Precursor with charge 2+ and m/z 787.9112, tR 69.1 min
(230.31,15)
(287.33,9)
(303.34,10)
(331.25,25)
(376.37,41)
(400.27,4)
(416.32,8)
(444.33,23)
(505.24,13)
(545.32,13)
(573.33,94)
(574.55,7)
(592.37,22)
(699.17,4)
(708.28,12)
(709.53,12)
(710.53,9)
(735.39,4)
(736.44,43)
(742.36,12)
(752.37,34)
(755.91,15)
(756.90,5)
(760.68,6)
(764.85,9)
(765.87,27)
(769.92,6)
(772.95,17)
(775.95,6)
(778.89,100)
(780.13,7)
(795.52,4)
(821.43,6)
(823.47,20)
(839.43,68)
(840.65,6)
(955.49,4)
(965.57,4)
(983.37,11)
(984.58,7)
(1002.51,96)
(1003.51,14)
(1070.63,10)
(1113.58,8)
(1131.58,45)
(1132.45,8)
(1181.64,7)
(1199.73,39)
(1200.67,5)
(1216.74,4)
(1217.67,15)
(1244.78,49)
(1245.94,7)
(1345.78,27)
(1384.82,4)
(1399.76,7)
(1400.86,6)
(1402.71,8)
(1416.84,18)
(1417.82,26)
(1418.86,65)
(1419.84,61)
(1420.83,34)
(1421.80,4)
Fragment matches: 303.34 -> a1, 331.25 -> b1, 376.37 -> y1, 416.32 -> a2, 444.33 -> b2, 505.24 -> y2, 545.32 -> a3, 573.33 -> b3, 592.37 -> y3, 735.39 -> y4-NH3, 736.44 -> b4, 752.37 -> y4, 778.89 -> precursor-H2O++, 795.52 -> a5, 821.43 -> y5-H2O, 823.47 -> b5, 839.43 -> y5, 955.49 -> a6, 965.57 -> b6-H2O, 983.37 -> b6, 1002.51 -> y6, 1003.51 -> y6 isotope, 1070.63 -> b7, 1113.58 -> y7-H2O, 1131.58 -> y7, 1132.45 -> y7 isotope, 1181.64 -> b8-H2O, 1199.73 -> b8, 1200.67 -> b8 isotope, 1244.78 -> y8, 1245.94 -> y8 isotope
Top hit: [TMT6plex]-TLEYSC[Carbamidomethyl]SEK[TMT6plex]
Confidence: secure
Intensity explained: 64%; Cleavages seen: 8 of 8; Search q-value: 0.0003; Species: Paratrimastix pyriformis; Neutral mass: 1573.808 Da

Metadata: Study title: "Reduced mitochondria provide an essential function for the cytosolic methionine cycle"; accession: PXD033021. Sample: Paratrimastix pyriformis. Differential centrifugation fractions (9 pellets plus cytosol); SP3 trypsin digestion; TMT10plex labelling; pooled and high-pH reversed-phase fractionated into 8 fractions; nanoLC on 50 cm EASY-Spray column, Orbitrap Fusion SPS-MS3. Sample conditions: material: cells; tmt channels: differential centrifugation subcellular fractions (LOPIT). Proteolytic enzyme: trypsin. MS/MS on Orbitrap Fusion, fragmentation by CID. The fragment scans are low resolution (about ±0.5 m/z).